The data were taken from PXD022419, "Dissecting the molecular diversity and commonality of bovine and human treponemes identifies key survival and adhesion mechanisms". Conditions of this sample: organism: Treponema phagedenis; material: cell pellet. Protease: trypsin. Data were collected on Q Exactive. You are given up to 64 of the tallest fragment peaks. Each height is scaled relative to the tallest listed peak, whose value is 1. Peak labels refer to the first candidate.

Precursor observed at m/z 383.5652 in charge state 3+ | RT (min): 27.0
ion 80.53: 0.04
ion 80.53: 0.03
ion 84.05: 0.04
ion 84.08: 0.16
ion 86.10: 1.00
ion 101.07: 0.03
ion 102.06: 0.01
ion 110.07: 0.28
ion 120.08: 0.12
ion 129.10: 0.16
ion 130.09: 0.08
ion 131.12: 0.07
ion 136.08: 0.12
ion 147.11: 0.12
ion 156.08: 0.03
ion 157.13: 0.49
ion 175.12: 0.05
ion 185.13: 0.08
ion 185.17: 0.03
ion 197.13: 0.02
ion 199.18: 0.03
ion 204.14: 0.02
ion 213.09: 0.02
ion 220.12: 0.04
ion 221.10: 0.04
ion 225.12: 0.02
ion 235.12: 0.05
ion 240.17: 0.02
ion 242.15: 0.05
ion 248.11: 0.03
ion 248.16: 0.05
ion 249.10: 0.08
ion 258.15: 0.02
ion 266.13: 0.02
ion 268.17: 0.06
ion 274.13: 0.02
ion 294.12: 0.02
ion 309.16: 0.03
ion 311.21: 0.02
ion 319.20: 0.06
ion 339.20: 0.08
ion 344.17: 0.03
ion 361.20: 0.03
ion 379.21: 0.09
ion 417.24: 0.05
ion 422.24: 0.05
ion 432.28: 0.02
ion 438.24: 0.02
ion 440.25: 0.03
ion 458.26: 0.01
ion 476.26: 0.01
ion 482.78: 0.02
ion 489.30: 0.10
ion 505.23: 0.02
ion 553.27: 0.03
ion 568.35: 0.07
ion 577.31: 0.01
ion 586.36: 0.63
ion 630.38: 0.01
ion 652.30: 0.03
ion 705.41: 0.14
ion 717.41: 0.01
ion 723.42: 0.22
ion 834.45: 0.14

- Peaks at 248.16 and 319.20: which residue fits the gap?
  Observed difference: 71.04. Matching residue: alanine (A). Residue mass: 71.04.

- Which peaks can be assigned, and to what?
  86.10 (Imm-L/I), 586.36 (y6+), 157.13 (a2+), 110.07 (Imm-H), 723.42 (y7+), 129.10 (y1-H2O+), 84.08 (Imm-K-NH3), 834.45 (y8-NH3+), 705.41 (y7-H2O+), 147.11 (y1+), 489.30 (y5+), 379.21 (internal-IQH), 185.13 (b2+), 130.09 (y1-NH3+), 339.20 (internal-PGIA), 568.35 (y6-H2O+), 268.17 (internal-PGI), 319.20 (y3+), 248.16 (y2+), 235.12 (internal-HP), 417.24 (y8-H2O++), 242.15 (internal-IQ), 84.05 (Imm-Q-NH3), 101.07 (Imm-Q), 440.25 (internal-PGIAT), 432.28 (y4+), 482.78 (y9++), 266.13 (internal-QH), 717.41 (b7+), 476.26 (internal-IQHP)

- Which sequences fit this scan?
  AIIQHPGIATK (prob. 0.99)

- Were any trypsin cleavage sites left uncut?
  No, none.

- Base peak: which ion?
  The signal at m/z 86.10 corresponds to Imm-L/I, namely the immonium ion of leucine or isoleucine.

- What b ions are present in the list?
  b2 and b7.

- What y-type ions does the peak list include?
  y1, y2, y3, y4, y5, y6, y7 and y9.